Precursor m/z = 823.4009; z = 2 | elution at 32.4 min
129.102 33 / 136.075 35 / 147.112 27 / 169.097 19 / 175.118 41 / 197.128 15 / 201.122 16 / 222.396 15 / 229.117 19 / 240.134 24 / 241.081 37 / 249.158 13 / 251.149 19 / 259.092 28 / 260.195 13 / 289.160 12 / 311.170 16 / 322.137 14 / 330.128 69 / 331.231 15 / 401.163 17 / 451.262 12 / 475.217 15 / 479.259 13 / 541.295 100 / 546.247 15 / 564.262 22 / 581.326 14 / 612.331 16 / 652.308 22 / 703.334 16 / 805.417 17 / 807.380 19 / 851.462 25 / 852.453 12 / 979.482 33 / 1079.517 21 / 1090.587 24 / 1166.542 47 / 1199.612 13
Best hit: VELHSTC[Carbamidomethyl]QTISVDR via the M+1 peak
Chance of being right: 85%
Other contenders: none of these (confidence 15%)
Chemical formula: C67H113N21O25S
Intensity explained: 20%
Precursor neutral mass: 1644.787 Da (M+1 peak)
Order not shown by the fragments: V1-E2, T6-D13
Matched peaks:
129.102 33 none / 136.075 35 none / 147.112 27 none / 169.097 19 none / 175.118 41 y(1) / 197.128 15 none / 201.122 16 a(2) / 222.396 15 none / 229.117 19 b(2) / 240.134 24 none / 241.081 37 none / 249.158 13 none / 251.149 19 none / 259.092 28 none / 260.195 13 none / 289.160 12 none / 311.170 16 none / 322.137 14 none / 330.128 69 none / 331.231 15 none / 401.163 17 none / 451.262 12 a(4) / 475.217 15 none / 479.259 13 b(4) / 541.295 100 none / 546.247 15 none / 564.262 22 none / 581.326 14 none / 612.331 16 none / 652.308 22 y(11)^2 / 703.334 16 none / 805.417 17 none / 807.380 19 none / 851.462 25 none / 852.453 12 none / 979.482 33 none / 1079.517 21 y(9) / 1090.587 24 none / 1166.542 47 y(10) / 1199.612 13 none

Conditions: The sample was sourced from Mus musculus. Conditions of this sample: material: male germ cells; fraction: fraction 1. Enzymatic digestion was performed using trypsin. Spectra were recorded on Q Exactive HF using HCD fragmentation.